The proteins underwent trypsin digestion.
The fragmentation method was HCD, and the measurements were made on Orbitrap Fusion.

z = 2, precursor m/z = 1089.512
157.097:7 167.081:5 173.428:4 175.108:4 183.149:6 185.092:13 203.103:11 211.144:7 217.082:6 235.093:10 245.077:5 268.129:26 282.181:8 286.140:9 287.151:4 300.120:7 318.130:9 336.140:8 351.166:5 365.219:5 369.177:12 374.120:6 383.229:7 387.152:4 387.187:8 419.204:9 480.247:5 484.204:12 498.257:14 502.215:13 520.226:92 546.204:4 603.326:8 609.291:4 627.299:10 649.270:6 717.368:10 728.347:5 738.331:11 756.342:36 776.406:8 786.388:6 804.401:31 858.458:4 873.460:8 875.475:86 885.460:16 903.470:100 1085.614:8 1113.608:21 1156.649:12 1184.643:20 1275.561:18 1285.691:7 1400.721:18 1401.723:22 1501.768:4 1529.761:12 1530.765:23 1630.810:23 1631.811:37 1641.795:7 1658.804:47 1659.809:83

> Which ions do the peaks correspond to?
y2 (235.093) | y3 (336.140) | y5 (520.226) | y6 (649.270) | y12 (1275.561) | b3 (419.204) | b5 (603.326) | b6 (717.368) | b7 (804.401) | b8 (903.470) | b10 (1113.608) | b11 (1184.643) | b12 (1285.691) | b13 (1400.721) | b14 (1529.761) | b15 (1658.804) | y2-H2O (217.082) | y3-H2O (318.130) | y5-H2O (502.215) | b2-NH3 (287.151) | b7-H2O (786.388) | b8-H2O (885.460) | a7 (776.406) | a8 (875.475) | a10 (1085.614) | a11 (1156.649) | a14 (1501.768) | a15 (1630.810) | PS-CO internal (157.097) | PS-H2O internal (167.081) | TT-CO internal (175.108) | PL-CO internal (183.149) | PS internal (185.092) | TT internal (203.103) | PL internal (211.144) | DE internal (245.077) | PST-H2O internal (268.129) | PLA internal (282.181) | PST internal (286.140) | DEE internal (374.120) | PLAT internal (383.229) | PSTT internal (387.187) | PLATD internal (498.257) | PLATDE internal (627.299) | b13 iso1 (1401.723) | a15 iso1 (1631.811) | b15 iso1 (1659.809)

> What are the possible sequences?
FRDLANSVPLATDEEPSTTD [secure]

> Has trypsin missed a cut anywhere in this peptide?
Missed cleavages: 1; C-terminal to R2.